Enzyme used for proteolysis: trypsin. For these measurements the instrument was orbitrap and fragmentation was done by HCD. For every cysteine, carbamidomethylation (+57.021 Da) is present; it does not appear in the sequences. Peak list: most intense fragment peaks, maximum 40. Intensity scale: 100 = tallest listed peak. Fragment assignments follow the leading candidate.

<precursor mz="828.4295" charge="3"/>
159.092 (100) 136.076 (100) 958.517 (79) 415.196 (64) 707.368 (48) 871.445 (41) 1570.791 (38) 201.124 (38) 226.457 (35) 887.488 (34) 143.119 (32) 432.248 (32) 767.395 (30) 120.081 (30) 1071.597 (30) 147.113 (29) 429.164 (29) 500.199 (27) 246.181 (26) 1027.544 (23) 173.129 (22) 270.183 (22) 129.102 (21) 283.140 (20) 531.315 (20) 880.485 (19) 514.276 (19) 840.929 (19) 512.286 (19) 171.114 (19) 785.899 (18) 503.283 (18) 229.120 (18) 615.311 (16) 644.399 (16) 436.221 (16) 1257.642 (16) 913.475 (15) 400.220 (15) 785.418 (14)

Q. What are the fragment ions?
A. y1-H2O (129.10); internal GL-CO (143.12); y1 (147.11); imm. W (159.09); internal GL (171.11); a2 (201.12); b2 (229.12); y2 (246.18); internal TGLQ (400.22); b3 (415.20); internal PDTD (429.16); y4 (432.25); internal PDTDA (500.20); b4 (514.28); y5 (531.32); b5 (615.31); y6 (644.40); b7-H2O (767.40); b7 (785.42); y15++ (785.90); y16-H2O++ (840.93); y8 (887.49); b8 (913.48); y9 (958.52); y10 (1071.60); y15 (1570.79)

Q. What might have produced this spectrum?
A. DLWVTGLQPDTDAIADQLVADVK
Posterior probability: 0.99

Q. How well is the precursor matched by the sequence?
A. m/z calculated: 828.4270. Resulting error: +3.0 ppm.